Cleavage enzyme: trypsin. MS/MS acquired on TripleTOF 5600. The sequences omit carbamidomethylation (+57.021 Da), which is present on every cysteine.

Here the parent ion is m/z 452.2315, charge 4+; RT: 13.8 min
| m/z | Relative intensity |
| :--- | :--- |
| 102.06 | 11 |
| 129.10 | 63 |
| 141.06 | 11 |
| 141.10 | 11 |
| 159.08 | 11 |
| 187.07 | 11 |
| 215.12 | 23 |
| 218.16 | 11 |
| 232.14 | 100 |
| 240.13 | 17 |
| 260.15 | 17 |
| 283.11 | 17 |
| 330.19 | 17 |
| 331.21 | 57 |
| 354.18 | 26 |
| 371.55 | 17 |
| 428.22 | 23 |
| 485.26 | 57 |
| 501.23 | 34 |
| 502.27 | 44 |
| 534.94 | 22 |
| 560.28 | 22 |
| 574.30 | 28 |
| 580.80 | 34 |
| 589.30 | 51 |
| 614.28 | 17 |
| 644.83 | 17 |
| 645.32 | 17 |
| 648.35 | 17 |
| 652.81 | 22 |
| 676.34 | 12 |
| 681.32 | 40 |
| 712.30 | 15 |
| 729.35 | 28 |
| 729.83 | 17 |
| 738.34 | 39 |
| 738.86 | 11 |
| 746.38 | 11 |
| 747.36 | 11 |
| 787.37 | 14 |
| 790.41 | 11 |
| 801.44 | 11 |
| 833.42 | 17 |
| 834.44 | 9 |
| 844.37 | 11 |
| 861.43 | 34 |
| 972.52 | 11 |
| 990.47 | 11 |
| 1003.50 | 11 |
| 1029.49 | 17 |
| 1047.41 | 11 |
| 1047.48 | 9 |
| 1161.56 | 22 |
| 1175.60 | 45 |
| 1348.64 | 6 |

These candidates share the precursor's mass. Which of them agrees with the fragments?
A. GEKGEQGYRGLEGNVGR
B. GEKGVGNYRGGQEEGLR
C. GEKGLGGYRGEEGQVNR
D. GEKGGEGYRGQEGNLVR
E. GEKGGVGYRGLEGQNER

A, which is GEKGEQGYRGLEGNVGR. Matched ions (b and y): 11 for A, 2 for B, 2 for C, 2 for D and 2 for E.

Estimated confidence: fairly confident
Ions assigned: 159.08 is a_2; 187.07 is b_2; 232.14 is y_2; 331.21 is y_3; 354.18 is b_4-H2O; 428.22 is y_4-NH3; 485.26 is y_5-NH3; 501.23 is b_5; 502.27 is y_5; 580.80 is y_11-NH3++; 589.30 is y_11++; 614.28 is y_6-NH3; 644.83 is y_12-NH3++; 652.81 is b_12++; 681.32 is b_13++; 729.35 is b_14-H2O++; 729.83 is b_14-NH3++; 738.34 is b_14++; 746.38 is y_14++; 1175.60 is b_11